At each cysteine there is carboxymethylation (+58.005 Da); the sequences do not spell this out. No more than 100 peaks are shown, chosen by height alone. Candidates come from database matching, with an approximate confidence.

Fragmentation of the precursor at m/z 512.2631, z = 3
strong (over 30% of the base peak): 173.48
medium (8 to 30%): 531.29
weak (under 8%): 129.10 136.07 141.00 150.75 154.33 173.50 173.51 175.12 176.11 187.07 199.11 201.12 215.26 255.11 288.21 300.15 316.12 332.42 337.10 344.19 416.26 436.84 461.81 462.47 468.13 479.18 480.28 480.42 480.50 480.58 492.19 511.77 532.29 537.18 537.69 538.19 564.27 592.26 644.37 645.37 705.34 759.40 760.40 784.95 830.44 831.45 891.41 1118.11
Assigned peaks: y1+ (175.12) | y2+ (288.21) | y3+ (416.26) | y4+ (531.29) | y5+ (644.37) | y6+ (759.40) | y7+ (830.44) | b3+ (300.15) | b5+ (592.26) | b6+ (705.34) | b8+ (891.41) | int(GEE) (316.12) | int(GEEY) (479.18) | Imm-Y (136.07) | y4+ M+1 (532.29) | y6+ M+1 (760.40) | y7+ M+1 (831.45)
Assignment: IGEEYIADLDQLR (99%)
PTMs: none; Calculated mass: 1533.7675 Da; Intensity explained: 24%; Cleavages seen: 9 of 12; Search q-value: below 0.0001; Measured neutral mass: 1533.767 Da; Residues whose order the peaks leave open: I1-E3, E4-Y5

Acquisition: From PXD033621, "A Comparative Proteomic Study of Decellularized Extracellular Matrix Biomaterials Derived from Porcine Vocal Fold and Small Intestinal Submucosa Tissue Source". Derived from Sus scrofa. Sample details: material: vocal fold; treatment: native (not decellularized). Digestion of the proteins employed trypsin. Instrument: Orbitrap Fusion.